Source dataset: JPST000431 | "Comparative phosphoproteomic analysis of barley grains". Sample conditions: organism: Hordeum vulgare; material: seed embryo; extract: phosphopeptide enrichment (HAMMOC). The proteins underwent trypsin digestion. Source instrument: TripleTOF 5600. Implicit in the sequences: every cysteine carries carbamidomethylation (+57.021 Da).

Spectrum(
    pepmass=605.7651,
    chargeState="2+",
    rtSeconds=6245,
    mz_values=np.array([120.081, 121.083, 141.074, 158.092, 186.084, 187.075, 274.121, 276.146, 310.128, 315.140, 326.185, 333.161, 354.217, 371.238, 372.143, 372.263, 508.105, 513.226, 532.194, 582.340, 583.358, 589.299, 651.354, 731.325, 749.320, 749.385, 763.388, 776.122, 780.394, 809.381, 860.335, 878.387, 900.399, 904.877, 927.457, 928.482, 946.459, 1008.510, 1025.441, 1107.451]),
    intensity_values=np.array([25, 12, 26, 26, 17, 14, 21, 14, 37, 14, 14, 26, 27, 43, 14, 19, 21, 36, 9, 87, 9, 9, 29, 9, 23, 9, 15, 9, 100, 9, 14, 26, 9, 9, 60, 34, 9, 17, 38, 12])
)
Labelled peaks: y3 +PVR (371.238), y5 +PN (582.340), y6 +S(ph) (749.320), y7 +E (878.387), y8 +F (1025.441), y8²⁺ (513.226), b2 +NA (186.084), b3 +F (333.161), y3-NH3 (354.217), y6-H3PO4 (651.354), y6-H2O (731.325), y6-H3PO4²⁺ (326.185), y7-H3PO4 (780.394), y8-H3PO4 (927.457), b3-H2O (315.140), a2 (158.092), imm(F) (120.081)
Peptide: NAFES(ph)PNPVR
Confidence: secure
Modifications: phosphorylation on S5 | Monoisotopic mass: 1209.5180 Da | Mass error: -1.9 ppm | Explained intensity: 63% | Bonds covered: 5 of 9 | Measured neutral mass: 1209.516 Da | Residues whose order the peaks leave open: N1-A2, P6-N7, P8-R10